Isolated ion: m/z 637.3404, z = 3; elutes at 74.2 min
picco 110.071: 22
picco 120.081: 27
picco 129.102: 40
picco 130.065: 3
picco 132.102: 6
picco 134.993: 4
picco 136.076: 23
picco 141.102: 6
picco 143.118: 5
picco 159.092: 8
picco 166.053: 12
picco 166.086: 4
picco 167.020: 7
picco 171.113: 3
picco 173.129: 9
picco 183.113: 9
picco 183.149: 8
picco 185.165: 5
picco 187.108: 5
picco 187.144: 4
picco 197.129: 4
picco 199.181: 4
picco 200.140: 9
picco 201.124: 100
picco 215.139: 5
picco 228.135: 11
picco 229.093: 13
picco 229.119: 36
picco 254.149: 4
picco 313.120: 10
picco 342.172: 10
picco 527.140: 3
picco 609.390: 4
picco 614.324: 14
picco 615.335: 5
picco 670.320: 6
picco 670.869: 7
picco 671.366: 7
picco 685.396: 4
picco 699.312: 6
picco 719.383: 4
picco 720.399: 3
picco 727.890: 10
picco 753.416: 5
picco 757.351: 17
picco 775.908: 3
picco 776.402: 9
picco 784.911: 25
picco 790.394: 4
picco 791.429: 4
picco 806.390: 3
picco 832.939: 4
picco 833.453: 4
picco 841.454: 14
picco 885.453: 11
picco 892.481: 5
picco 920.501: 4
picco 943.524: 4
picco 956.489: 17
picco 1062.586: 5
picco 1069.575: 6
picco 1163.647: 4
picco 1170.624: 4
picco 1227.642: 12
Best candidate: DLINNLGTIAKSGTKAFM[Oxidation]
Confidence: 0.99
Elemental formula: C83H140N22O27S; Share of listed intensity explained: 61%; Bonds covered: 13 of 17; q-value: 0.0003; Neutral mass: 1908.999 Da; Order not fixed by the main ion series: D1-L2, G13-A16
Peak identities: immonium F (120.081), int LG-CO (143.118), y1 (166.053), int LG (171.113), int TI-CO (187.144), int TI-H2O (197.129), int AK (200.140), a2 (201.124), int TI (215.139), int IN (228.135), int NN (229.093), b2 (229.119), y2 (313.120), y12++ (614.324), y6 (670.320), y13++ (670.869), y13++ iso1 (671.366), y14-NH3++ (719.383), y14++ (727.890), y7 (757.351), y15-H2O++ (775.908), y15-NH3++ (776.402), y15++ (784.911), y16-NH3++ (832.939), y8 (885.453), y9 (956.489), y10 (1069.575), y12-CH4SO (1163.647), y11 (1170.624), y12 (1227.642)

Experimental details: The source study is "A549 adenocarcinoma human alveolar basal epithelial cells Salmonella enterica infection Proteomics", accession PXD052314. The study covers Escherichia coli and Homo sapiens. Conditions of this sample: strain: A549; material: cells. Data were acquired on peptides that had not been treated with a protease. The spectra come from Orbitrap Exploris 480, and fragmentation was by HCD.